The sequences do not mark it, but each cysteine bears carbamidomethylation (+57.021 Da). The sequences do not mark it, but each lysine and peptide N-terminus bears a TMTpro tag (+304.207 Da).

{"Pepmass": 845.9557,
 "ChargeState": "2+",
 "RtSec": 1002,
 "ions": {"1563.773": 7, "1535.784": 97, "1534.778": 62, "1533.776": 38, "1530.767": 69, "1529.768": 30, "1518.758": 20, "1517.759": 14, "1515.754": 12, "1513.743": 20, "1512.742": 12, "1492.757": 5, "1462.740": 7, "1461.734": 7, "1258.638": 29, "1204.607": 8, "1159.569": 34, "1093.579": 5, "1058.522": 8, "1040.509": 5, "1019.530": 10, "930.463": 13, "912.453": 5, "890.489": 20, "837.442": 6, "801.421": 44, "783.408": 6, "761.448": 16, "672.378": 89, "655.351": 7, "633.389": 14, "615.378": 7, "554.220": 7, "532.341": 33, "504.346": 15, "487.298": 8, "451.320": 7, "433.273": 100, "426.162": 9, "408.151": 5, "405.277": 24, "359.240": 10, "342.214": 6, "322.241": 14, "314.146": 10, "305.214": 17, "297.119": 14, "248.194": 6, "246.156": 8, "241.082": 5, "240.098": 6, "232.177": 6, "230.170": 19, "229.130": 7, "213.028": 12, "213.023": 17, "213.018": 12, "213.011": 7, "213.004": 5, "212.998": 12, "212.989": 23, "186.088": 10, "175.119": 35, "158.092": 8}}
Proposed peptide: QVTQEEGQQLAR (confidence 0.99)
Mods: only the fixed ones
Monoisotopic mass: 1689.8971 Da
Mass error: -0.1 ppm
Intensity explained: 51%
Bonds covered: 10 of 11
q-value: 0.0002
Source protein: RCG40097 (Rras2, F7ESH4)
Location: 136-147
Organism: Rattus norvegicus
Neutral mass: 1689.897 Da
Residues the ladder does not order: G7-Q8
Annotation: 158.092 -> y1-NH3, 175.119 -> y1, 186.088 -> int. GQ, 229.130 -> y2-NH3, 246.156 -> y2, 305.214 -> intact tag, 314.146 -> int. GQQ, 342.214 -> y3-NH3, 359.240 -> y3, 405.277 -> a1, 433.273 -> b1, 487.298 -> y4, 504.346 -> a2, 532.341 -> b2, 615.378 -> b3-H2O, 633.389 -> b3, 655.351 -> y6-NH3, 672.378 -> y6, 761.448 -> b4, 783.408 -> y7-H2O, 801.421 -> y7, 837.442 -> prec-NH3++, 890.489 -> b5, 912.453 -> y8-H2O, 930.463 -> y8, 1019.530 -> b6, 1040.509 -> y9-H2O, 1058.522 -> y9, 1159.569 -> y10, 1204.607 -> b8, 1258.638 -> y11

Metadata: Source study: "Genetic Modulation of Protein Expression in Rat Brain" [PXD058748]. Source species: Rattus norvegicus. Sample conditions: material: whole brain. Proteolytic enzyme: trypsin. MS instrument: Orbitrap Fusion | fragmentation: HCD.